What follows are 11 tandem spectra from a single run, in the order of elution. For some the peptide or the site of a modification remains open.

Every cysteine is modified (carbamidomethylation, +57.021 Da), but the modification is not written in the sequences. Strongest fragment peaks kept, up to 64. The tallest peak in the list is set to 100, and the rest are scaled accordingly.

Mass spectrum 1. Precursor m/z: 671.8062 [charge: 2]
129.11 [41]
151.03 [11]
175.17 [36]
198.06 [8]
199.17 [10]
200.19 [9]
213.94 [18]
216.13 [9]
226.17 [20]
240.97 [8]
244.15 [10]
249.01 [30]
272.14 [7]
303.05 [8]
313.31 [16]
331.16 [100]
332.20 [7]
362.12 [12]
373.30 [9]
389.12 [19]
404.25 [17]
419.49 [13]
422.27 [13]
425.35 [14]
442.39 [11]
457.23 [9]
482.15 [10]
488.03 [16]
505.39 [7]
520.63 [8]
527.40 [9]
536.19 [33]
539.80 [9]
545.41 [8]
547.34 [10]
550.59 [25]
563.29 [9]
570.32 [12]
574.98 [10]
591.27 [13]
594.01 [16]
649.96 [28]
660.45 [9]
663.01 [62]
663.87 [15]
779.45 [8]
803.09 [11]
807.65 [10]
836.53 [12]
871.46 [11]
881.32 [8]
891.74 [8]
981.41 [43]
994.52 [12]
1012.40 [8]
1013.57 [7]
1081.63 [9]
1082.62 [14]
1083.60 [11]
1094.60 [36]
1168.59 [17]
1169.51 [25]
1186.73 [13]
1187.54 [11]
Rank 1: no peptide assigned

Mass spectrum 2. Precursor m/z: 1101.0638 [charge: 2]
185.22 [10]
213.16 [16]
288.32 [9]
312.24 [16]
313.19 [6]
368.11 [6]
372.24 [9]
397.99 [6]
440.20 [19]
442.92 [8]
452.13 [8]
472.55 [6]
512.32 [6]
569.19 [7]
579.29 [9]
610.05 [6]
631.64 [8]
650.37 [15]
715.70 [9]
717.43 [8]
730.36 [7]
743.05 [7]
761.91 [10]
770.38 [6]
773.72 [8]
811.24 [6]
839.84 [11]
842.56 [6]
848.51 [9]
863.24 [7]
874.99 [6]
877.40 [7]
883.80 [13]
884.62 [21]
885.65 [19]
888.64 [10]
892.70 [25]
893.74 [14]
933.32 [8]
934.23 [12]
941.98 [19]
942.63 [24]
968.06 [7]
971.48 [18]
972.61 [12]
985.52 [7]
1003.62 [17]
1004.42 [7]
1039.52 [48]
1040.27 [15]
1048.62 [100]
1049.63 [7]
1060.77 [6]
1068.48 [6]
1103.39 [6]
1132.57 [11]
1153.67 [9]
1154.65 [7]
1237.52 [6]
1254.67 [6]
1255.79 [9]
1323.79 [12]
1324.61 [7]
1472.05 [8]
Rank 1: no peptide assigned

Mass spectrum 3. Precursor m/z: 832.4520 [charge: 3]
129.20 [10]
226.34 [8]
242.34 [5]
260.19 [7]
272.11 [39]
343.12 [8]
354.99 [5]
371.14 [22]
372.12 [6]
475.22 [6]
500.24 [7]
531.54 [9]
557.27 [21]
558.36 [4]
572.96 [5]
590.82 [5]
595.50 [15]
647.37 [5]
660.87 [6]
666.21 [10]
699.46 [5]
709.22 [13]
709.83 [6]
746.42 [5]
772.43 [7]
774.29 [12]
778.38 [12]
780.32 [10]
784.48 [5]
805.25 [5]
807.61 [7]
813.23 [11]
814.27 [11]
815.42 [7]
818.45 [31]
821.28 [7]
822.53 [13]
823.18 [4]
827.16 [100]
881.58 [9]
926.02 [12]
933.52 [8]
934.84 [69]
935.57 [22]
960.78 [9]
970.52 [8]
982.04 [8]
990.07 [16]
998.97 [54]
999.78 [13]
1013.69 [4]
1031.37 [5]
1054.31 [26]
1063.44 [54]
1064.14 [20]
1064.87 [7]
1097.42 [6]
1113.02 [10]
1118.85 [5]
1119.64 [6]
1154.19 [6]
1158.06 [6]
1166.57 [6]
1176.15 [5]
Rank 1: unassigned

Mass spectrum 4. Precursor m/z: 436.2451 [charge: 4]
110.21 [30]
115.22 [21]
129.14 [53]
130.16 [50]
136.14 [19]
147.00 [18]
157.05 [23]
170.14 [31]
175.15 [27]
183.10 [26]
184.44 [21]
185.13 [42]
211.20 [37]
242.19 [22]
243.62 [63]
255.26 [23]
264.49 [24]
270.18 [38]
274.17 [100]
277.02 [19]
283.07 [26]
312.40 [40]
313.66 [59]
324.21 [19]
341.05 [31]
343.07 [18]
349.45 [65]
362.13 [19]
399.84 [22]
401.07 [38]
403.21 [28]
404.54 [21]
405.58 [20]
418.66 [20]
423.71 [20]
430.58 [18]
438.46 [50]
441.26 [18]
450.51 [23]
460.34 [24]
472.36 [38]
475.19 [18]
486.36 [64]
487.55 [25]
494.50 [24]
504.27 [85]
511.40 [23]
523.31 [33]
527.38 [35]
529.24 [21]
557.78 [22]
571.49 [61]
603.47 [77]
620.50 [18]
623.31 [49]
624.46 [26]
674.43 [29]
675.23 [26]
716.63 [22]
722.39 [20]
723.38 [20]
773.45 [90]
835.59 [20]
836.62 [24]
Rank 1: APDKVADPIIVHPDVR
How sure: 0.98
Other candidates: none
Source protein: 3-methylmercaptopropionyl-CoA dehydrogenase (KEC54_17895, A0AAX3WA21)
Protein positions: 332-347
Stretches of unproven order: A1-D7, P13-D14
Fragment annotation: 110.21 (imm. H), 157.05 (y1-H2O), 175.15 (y1), 274.17 (y2), 312.40 (y5^2), 349.45 (y9^3 or b7^2), 475.19 (y8^2), 486.36 (y4), 487.55 (y4+i), 523.31 (y9^2), 623.31 (y5), 624.46 (y5+i), 722.39 (y6), 835.59 (y7)

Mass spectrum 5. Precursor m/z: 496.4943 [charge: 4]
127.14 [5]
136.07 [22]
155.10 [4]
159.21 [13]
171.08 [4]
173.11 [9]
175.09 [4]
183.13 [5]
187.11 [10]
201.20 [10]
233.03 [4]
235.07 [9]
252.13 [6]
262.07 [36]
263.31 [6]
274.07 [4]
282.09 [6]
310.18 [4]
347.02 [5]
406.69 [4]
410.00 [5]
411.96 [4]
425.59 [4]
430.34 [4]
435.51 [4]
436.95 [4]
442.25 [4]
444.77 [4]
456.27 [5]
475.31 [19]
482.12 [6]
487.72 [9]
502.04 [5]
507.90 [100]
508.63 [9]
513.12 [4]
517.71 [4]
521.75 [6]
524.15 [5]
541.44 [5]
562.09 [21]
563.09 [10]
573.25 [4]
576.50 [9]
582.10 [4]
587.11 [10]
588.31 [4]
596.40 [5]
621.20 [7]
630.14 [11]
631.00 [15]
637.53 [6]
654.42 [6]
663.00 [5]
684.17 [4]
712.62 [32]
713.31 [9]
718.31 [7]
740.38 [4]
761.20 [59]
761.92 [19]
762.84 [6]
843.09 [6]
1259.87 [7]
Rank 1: LSVYPGGHMFYTRPDSR
How sure: 0.98
Other candidates: none
Stretches of unproven order: L1-S2, G6-H8, M9-T12, R13-D15
Fragment annotation: 136.07 (imm. Y), 173.11 (a2), 175.09 (y1), 183.13 (b2-H2O), 201.20 (b2), 262.07 (y2), 282.09 (b3-H2O), 475.31 (y12^3), 507.90 (y13^3), 562.09 (y14^3), 587.11 (y9^2), 630.14 (y5), 712.62 (y12^2), 713.31 (y6-H2O), 761.20 (y13^2)

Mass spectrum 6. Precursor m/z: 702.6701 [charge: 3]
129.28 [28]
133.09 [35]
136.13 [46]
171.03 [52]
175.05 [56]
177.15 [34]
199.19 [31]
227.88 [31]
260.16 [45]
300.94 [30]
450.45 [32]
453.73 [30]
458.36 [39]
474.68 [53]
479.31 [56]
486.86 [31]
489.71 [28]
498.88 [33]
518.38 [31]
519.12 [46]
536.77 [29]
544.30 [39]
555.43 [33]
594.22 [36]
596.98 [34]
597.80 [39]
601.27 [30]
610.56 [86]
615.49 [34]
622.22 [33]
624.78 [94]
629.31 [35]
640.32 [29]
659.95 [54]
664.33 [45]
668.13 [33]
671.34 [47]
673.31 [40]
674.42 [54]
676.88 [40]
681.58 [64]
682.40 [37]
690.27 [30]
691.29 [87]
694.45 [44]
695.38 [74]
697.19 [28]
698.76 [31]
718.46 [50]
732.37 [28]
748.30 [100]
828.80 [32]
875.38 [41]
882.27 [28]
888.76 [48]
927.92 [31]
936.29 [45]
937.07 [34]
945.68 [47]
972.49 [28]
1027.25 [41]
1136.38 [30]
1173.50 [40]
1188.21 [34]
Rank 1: no reliable match

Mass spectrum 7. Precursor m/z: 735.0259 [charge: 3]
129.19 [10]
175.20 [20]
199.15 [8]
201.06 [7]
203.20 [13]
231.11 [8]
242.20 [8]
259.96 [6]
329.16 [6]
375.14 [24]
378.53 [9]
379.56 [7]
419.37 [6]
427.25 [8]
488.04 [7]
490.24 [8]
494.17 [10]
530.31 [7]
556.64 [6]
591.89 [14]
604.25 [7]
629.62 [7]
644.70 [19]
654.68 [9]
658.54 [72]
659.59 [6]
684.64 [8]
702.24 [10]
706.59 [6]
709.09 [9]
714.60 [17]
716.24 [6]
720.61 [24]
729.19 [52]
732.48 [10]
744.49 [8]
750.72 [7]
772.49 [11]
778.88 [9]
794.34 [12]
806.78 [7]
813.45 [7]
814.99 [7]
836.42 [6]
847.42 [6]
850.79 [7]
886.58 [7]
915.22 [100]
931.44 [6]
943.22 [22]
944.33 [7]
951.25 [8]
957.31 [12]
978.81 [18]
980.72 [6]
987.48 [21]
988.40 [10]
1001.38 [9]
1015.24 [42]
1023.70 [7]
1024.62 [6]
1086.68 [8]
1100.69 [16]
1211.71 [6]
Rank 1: TEAEREAEAIISGAREDAER
How sure: 0.98
Other candidates: none
Source protein: ATP synthase subunit b 1 (atpF1, A9VYW7)
Protein positions: 66-85
Stretches of unproven order: T1-E2, A3-E4, R5-E6, I11-E16, A18-E19
Fragment annotation: 175.20 (y1), 203.20 (a2), 231.11 (b2), 375.14 (y3), 490.24 (y4), 494.17 (b9^2), 591.89 (y16^3), 644.70 (y12^2), 658.54 (y18^3), 709.09 (y13^2), 716.24 (b6), 729.19 (parent-H2O^3), 744.49 (y14^2), 915.22 (b17^2), 987.48 (b9), 988.40 (b9+i), 1015.24 (b19^2), 1100.69 (b10)

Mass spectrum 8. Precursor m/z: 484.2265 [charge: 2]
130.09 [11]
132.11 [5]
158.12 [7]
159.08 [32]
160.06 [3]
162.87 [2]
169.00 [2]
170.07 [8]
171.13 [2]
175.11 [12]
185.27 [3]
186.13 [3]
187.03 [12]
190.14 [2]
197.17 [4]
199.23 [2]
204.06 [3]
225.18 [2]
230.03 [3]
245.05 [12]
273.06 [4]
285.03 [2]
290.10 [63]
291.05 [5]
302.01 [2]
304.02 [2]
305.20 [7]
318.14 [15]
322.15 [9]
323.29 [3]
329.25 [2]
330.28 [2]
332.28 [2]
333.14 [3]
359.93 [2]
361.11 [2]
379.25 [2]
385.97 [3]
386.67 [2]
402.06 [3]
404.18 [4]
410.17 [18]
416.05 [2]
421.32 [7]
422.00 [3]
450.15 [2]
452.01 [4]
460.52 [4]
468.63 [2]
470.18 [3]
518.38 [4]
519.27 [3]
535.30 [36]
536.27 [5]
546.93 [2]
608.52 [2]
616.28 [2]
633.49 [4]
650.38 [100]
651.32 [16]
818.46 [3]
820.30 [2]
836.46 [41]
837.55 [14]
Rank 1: unassigned

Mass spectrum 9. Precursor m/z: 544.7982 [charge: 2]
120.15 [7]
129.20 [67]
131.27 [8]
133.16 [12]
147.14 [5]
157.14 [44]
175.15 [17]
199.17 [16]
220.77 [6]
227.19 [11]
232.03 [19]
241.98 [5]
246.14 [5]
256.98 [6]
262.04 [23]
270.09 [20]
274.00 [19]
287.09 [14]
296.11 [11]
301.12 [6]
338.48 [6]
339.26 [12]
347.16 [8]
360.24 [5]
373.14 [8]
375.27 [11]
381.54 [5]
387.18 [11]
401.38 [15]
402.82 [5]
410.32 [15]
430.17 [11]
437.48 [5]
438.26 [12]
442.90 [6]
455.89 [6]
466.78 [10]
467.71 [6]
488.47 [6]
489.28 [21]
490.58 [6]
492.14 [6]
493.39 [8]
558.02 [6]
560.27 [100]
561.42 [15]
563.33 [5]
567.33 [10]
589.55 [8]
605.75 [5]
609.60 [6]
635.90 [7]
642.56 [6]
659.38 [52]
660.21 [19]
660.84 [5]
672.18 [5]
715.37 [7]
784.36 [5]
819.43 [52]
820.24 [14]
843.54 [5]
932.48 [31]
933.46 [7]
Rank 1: not identified

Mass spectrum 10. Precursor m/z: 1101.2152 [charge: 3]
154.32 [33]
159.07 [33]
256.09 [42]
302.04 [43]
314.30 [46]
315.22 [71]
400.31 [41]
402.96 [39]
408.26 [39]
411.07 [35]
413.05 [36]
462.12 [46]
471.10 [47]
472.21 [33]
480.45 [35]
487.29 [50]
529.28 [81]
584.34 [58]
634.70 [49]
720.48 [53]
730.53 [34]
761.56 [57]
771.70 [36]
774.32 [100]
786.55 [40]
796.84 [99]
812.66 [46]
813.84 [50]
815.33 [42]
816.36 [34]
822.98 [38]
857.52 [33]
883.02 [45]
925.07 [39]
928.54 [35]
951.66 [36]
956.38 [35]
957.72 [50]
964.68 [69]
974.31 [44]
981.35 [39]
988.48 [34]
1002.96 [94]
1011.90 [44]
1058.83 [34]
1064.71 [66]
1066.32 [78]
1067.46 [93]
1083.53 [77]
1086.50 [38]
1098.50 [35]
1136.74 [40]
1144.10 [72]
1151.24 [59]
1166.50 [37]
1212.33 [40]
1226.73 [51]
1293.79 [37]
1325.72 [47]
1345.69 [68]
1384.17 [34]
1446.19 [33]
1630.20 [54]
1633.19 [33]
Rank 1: unassigned

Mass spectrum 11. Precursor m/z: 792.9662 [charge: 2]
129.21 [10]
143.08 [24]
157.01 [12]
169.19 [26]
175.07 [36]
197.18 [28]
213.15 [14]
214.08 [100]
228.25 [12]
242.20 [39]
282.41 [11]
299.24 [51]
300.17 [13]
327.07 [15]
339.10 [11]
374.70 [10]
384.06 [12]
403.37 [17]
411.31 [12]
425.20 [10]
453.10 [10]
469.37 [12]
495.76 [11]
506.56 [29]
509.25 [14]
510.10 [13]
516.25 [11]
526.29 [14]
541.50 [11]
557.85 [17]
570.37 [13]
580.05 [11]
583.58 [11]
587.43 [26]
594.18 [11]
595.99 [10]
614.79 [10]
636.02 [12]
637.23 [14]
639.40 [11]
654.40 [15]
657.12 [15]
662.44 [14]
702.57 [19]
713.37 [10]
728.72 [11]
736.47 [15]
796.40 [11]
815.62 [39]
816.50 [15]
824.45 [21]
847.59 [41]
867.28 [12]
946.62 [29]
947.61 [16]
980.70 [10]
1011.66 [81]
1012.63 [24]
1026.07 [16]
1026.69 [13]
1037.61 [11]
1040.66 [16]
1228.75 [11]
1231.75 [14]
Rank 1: GALIGNLVGQFLGGLR
How sure: 0.85
Other candidates: none
Stretches of unproven order: G1-A2, I4-G5, G9-Q10, F11-L15
Fragment annotation: 129.21 (b2), 175.07 (y1), 214.08 (a3), 242.20 (b3), 509.25 (b6-NH3), 526.29 (b6), 587.43 (y11^2), 639.40 (b7), 662.44 (y6), 847.59 (y8), 946.62 (y9), 947.61 (y9+i)

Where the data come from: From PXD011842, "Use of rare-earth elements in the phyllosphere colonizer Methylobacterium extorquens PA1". Biological source: Methylorubrum extorquens PA1. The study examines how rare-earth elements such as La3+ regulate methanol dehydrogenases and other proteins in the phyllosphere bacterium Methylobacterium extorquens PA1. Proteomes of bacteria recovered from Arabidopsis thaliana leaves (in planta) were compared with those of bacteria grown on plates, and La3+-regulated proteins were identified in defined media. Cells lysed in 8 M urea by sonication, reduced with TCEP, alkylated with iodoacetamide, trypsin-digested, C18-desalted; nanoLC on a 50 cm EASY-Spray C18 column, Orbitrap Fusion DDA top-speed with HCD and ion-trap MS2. Recorded for this sample: strain: PA1; material: bacterial cells. Proteolysis was carried out with trypsin. The instrument was Orbitrap Fusion, and the fragmentation method was HCD. Fragment masses are of low resolution, good to about 0.5 m/z.